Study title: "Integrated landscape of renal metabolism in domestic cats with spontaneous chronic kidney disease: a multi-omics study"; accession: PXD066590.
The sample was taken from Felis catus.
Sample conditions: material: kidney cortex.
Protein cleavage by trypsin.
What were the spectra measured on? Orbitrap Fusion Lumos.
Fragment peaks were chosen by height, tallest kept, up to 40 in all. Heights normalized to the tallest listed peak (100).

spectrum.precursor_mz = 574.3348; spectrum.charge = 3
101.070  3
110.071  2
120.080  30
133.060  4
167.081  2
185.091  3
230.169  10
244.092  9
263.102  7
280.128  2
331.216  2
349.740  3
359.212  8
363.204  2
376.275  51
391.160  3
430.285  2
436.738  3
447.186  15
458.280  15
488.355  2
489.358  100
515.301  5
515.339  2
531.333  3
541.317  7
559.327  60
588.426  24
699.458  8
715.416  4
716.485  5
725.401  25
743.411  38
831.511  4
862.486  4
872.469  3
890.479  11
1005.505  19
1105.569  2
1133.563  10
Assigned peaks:
  101.070 Imm-Q
  120.080 Imm-F
  167.081 int PS-H2O
  185.091 int PS
  230.169 tag ion
  244.092 int DQ
  263.102 int FD
  331.216 a1
  359.212 b1
  376.275 y1
  391.160 int FDQ
  430.285 a2
  447.186 int PSFD
  458.280 b2
  489.358 y2
  531.333 a3
  541.317 b3-H2O
  559.327 b3
  588.426 y3
  699.458 y4-NH3
  715.416 a5
  716.485 y4
  725.401 b5-H2O
  743.411 b5
  831.511 y5
  862.486 a6
  872.469 b6-H2O
  890.479 b6
  1005.505 b7
  1105.569 a8
  1133.563 b8
Peptide matches:
1. (+229.16)-EVTPSFDQVIK(+229.16), 99%
Modified residues: a TMT 6/10/11-plex tag on the N-terminus and a TMT 6/10/11-plex tag on K11; Formula: C73[13C]8H131N15[15N]2O23; Theoretical neutral mass: 1719.9813 Da; Matched intensity: 95%; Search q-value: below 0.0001; Protein: Mitochondrial carrier 2 (MTCH2, A0ABI7YAP6); Location: 112-122